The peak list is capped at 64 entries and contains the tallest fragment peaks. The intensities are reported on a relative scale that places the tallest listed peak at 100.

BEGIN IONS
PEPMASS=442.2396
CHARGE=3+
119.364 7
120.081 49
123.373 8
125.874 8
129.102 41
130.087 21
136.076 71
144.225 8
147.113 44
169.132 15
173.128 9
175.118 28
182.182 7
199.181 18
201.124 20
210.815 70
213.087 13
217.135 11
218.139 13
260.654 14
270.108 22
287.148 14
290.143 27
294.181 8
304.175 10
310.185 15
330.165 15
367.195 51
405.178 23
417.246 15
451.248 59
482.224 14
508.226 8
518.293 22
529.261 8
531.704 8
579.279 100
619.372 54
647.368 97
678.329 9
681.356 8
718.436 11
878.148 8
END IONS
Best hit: FRFPVVPDGYK, probability 0.99
Modified residues: none; Cleavages seen: 7 of 10; Neutral mass: 1323.697 Da
Identified fragments: imm(F) = 120.081 | y1-H2O = 129.102 | y1-NH3 = 130.087 | imm(Y) = 136.076 | y1 = 147.113 | int. PD = 213.087 | int. PDG = 270.108 | b2-NH3 = 287.148 | y5 2+ = 290.143 | b2 = 304.175 | y3 = 367.195 | b3 = 451.248 | y4 = 482.224 | y5 = 579.279 | a5 = 619.372 | b5 = 647.368

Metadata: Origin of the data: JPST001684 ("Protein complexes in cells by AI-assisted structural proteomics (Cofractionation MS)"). This one is from Bacillus subtilis subsp. subtilis str. 168. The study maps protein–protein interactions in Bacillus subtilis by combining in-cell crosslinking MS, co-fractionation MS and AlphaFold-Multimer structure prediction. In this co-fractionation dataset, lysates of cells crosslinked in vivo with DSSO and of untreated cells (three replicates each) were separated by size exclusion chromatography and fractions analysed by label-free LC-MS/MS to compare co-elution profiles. Recorded for this sample: strain: 168. Peptides were produced with trypsin as the protease. Instrument | Q Exactive.